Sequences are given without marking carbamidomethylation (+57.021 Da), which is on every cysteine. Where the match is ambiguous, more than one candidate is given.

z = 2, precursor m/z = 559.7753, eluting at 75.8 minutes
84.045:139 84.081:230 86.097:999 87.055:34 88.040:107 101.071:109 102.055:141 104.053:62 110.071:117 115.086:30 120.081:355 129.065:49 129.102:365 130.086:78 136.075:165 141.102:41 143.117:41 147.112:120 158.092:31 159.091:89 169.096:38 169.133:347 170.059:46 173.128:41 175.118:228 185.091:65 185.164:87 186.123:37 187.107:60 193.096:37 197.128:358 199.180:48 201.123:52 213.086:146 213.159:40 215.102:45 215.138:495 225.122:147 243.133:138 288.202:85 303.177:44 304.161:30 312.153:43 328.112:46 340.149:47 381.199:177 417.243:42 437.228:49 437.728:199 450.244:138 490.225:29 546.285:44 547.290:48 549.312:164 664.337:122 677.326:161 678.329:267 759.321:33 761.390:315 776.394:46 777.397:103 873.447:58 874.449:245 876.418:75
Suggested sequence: ELDPDVFQR (99%)
PTMs: none
Calculated mass: 1117.5404 Da
Precursor error: -3.9 ppm
Explained intensity: 53%
Bonds covered: 7 of 8
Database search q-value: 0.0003
Protein: Ubiquitin protein ligase E3 component n-recognin 4 (UBR4, A0A671TLH6)
Protein positions: 2534-2542
Protein's organism: Sparus aurata
Neutral mass: 1117.536 Da
Order not fixed by the main ion series: E1-L2
Identified fragments:
84.045 139 imm(E-H2O)
84.081 230 none
86.097 999 imm(L/I)
87.055 34 none
88.040 107 imm(D)
101.071 109 imm(Q)
102.055 141 a1
104.053 62 none
110.071 117 none
115.086 30 none
120.081 355 imm(F)
129.065 49 none
129.102 365 none
130.086 78 none
136.075 165 none
141.102 41 none
143.117 41 none
147.112 120 none
158.092 31 y1-NH3
159.091 89 none
169.096 38 none
169.133 347 none
170.059 46 none
173.128 41 none
175.118 228 y1
185.091 65 int DP-CO
185.164 87 none
186.123 37 none
187.107 60 int DV-CO
193.096 37 none
197.128 358 none
199.180 48 none
201.123 52 none
213.086 146 int DP
213.159 40 none
215.102 45 int DV
215.138 495 a2
225.122 147 b2-H2O
243.133 138 b2
288.202 85 none
303.177 44 y2
304.161 30 none
312.153 43 int PDV
328.112 46 int DPD
340.149 47 b3-H2O
381.199 177 y6^2+
417.243 42 none
437.228 49 none
437.728 199 none
450.244 138 y3
490.225 29 int DVFQ
546.285 44 none
547.290 48 none
549.312 164 y4
664.337 122 y5
677.326 161 none
678.329 267 none
759.321 33 none
761.390 315 y6
776.394 46 none
777.397 103 none
873.447 58 none
874.449 245 none
876.418 75 y7
Probable co-eluting peptide: LEPVMEELR [z=2] - 288.202 y2, 417.243 y3, 546.285 y4, 677.326 y5, 776.394 y6, 873.447 y7

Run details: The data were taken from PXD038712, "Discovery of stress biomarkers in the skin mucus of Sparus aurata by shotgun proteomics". Species of origin: Sparus aurata. Experimental condition: material: skin mucus; treatment: hypoxia. The proteins were cleaved with trypsin. The mass spectrometer was Q Exactive.